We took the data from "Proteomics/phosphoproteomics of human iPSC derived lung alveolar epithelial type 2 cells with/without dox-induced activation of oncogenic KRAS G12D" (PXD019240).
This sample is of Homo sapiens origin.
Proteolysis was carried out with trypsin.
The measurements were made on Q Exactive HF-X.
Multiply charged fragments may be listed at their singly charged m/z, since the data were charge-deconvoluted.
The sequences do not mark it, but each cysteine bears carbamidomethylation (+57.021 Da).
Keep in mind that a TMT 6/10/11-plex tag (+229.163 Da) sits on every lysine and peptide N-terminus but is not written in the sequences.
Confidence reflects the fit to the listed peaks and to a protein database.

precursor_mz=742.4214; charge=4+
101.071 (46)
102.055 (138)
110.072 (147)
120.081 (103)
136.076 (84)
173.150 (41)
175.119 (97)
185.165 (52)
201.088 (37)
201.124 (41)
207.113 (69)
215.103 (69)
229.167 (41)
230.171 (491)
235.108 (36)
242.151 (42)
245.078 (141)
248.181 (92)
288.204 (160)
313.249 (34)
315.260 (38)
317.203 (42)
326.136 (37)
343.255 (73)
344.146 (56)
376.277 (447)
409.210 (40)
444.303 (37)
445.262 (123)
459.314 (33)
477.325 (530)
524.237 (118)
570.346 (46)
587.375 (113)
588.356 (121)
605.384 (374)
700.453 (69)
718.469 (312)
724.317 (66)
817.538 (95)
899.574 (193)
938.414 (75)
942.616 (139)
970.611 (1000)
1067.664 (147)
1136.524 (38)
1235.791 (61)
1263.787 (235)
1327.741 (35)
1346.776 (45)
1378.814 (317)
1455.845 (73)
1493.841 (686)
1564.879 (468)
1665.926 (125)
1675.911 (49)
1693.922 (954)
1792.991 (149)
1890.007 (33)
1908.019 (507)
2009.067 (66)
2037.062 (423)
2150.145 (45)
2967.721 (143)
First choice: SQPKAPPVDDAEVDELVLQTK
Estimated confidence: near certain, 99%
Mods: only the fixed ones; Calculated mass: 2965.6581 Da; Error: -0.5 ppm; Matched intensity: 85%; Source protein: Tyrosine-protein kinase BAZ1B (BAZ1B, Q9UIG0); Position in protein: 1315-1335; Taxon: Homo sapiens; Measured neutral mass: 2965.656 Da
Ion assignments: 970.611 is b5, 1693.922 is b12, 1493.841 is b10, 477.325 is y2, 1908.019 is b14, 230.171 is tag ion, 1564.879 is b11, 376.277 is y1, 2037.062 is b15, 605.384 is y3, 1378.814 is b9, 718.469 is y4, 1263.787 is b8, 899.574 is b4, 1792.991 is b13, 1067.664 is b6, 245.078 is int DE, 942.616 is a5, 102.055 is E immonium, 1665.926 is a12, 445.262 is b2, 588.356 is y3-17, 524.237 is int PPVDD, 587.375 is y3-18, 817.538 is y5, 215.103 is int VD, 700.453 is y4-18, 2009.067 is a15, 1235.791 is a8, 344.146 is int EVD, 1675.911 is b12-18, 101.071 is Q immonium, 2150.145 is b16, 317.203 is b1, 242.151 is int LQ, 409.210 is int PPVD, 326.136 is int EVD-18, 201.088 is int AE, 1890.007 is b14-18, 459.314 is y2-18